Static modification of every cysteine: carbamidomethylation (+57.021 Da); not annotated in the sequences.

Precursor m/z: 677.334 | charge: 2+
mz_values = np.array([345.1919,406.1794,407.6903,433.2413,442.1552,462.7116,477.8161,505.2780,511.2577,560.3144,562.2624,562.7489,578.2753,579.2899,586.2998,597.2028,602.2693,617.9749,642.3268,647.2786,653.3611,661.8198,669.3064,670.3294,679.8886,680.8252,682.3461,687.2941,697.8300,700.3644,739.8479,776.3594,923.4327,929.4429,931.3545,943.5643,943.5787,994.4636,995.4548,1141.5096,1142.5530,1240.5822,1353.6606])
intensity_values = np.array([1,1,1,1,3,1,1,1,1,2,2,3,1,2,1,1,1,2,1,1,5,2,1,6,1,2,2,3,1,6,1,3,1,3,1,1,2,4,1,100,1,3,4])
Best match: LVPDNDPDRLAE (0.30); another sequence or form (0.70)
Fragment assignments: y10 = 1141.5096 | y6 = 700.3644 | prec = 1353.6606 | internal PDND = 442.1552 | y11 = 1240.5822 | y10-NH3(2+) = 562.7489 | y8 = 929.4429 | y6-H2O = 682.3461 | y10-H2O(2+) = 562.2624

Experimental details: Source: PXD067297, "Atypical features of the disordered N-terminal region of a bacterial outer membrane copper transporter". The material is from Caulobacter vibrioides NA1000. The sample: strain: NA1000; medium: PYE. Digestion enzyme: trypsin. Spectra from timsTOF Pro.